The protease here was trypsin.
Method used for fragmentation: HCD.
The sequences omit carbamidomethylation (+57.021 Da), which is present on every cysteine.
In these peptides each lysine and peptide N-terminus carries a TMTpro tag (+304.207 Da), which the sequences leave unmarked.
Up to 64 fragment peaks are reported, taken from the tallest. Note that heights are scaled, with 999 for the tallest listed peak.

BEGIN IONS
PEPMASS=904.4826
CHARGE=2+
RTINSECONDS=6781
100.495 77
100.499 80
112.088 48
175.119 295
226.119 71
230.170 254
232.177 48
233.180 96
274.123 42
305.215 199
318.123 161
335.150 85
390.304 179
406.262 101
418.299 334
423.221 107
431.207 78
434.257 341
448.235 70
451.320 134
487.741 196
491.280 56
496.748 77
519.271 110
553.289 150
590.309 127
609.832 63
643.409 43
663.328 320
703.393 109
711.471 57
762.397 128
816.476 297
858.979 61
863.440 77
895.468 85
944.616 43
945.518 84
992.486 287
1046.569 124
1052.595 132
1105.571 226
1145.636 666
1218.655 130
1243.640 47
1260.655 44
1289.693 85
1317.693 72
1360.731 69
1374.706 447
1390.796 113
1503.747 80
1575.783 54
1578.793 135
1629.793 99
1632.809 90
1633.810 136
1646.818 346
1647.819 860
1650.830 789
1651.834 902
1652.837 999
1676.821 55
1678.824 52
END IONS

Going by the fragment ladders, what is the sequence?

The precursor has m/z 904.4826 and charge 2+, which gives a neutral mass of 1806.951 Da.

Starting from water plus a proton (19.018), the y series reads from the C-terminus:
y1 175.119: +156.101 = R
y2 335.150: +160.031 = C(+57.02)
y3 448.235: +113.085 = L/I
y4 519.271: +71.036 = A
y5 590.309: +71.038 = A
y6 703.393: +113.084 = L/I
y7 816.476: +113.083 = L/I
y8 945.518: +129.042 = E
y9 1046.569: +101.051 = T
y10 1145.636: +99.067 = V
y11 1260.655: +115.019 = D
y12 1317.693: +57.038 = G
y13 1374.706: +57.013 = G
Taking the last y ion from MH+ leaves 433.25 = E with the terminal +304.21

Stepping through the b ions from the N-terminus, beginning from a proton (1.007):
b1 434.257: +433.250 = E with the terminal +304.21
b2 491.280: +57.023 = G
b4 663.328: +172.048 = a gap that fits D + G (order open)
b5 762.397: +99.069 = V
b6 863.440: +101.043 = T
b7 992.486: +129.046 = E
b8 1105.571: +113.085 = L/I
b9 1218.655: +113.084 = L/I
b10 1289.693: +71.038 = A
b11 1360.731: +71.038 = A
From the last b ion up to MH+ less water: 429.22 = unidentified residues

The peptide in the match is EGGDVTELLAALCR, at 1806.947 Da by calculation. Note that the steps do not separate L from I.

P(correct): 0.99
Fragment assignments: R-17 immonium = 112.088, y1 = 175.119, int(LC) = 274.123, intact tag = 305.215, y2-17 = 318.123, y2 = 335.150, a1 = 406.262, y3-17 = 431.207, b1 = 434.257, y3 = 448.235, b2 = 491.280, y4 = 519.271, y5 = 590.309, b4 = 663.328, y6 = 703.393, b5 = 762.397, y7 = 816.476, b6 = 863.440, p-18^2 = 895.468, y8 = 945.518, b7 = 992.486, y9 = 1046.569, b8 = 1105.571, y10 = 1145.636, b9 = 1218.655, y11-17 = 1243.640, y11 = 1260.655, b10 = 1289.693, y12 = 1317.693, b11 = 1360.731, y13 = 1374.706
Probably mixed in: IPQLPEDLFK (2+, m/z 904.54): y1 = 451.320, b3 = 643.409, y3 = 711.471, y6 = 1052.595, y9 = 1390.796